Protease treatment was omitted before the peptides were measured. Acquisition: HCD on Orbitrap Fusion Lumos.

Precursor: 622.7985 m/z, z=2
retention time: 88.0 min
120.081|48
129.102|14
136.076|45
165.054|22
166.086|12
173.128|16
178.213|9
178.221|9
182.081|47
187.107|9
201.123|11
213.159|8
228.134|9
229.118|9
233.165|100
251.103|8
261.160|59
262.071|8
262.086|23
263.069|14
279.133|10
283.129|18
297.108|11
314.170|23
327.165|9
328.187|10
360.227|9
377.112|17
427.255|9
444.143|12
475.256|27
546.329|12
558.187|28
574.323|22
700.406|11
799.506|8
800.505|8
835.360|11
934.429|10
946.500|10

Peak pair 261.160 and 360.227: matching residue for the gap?
Here the gap is 99.067, a match for valine (V) with its residue mass of 99.068.

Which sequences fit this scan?
FIVDVINM(+15.99)DY (very high)

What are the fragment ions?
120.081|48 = Imm-F
129.102|14 = unknown
136.076|45 = Imm-Y
165.054|22 = unknown
166.086|12 = unknown
173.128|16 = unknown
178.213|9 = unknown
178.221|9 = unknown
182.081|47 = y1
187.107|9 = unknown
201.123|11 = unknown
213.159|8 = int(IV)
228.134|9 = int(IN)
229.118|9 = unknown
233.165|100 = a2
251.103|8 = unknown
261.160|59 = b2
262.071|8 = unknown
262.086|23 = int(NM(+15.99))
263.069|14 = int(M(+15.99)D)
279.133|10 = unknown
283.129|18 = unknown
297.108|11 = y2
314.170|23 = int(VDV)
327.165|9 = unknown
328.187|10 = int(IVD)
360.227|9 = b3
377.112|17 = int(NM(+15.99)D)
427.255|9 = int(IVDV)
444.143|12 = y3
475.256|27 = b4
546.329|12 = a5
558.187|28 = y4
574.323|22 = b5
700.406|11 = unknown
799.506|8 = unknown
800.505|8 = unknown
835.360|11 = unknown
934.429|10 = unknown
946.500|10 = unknown

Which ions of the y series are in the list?
y1, y2, y3 and y4.

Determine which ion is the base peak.
m/z 233.165 is identified as a2, representing the first 2 residues (FI), charge 1+, minus CO.

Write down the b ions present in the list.
b2, b3, b4 and b5.

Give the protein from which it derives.
Deoxynucleoside triphosphate triphosphohydrolase SAMHD1 (SAMHD1, Q9Y3Z3), residues 498 to 507.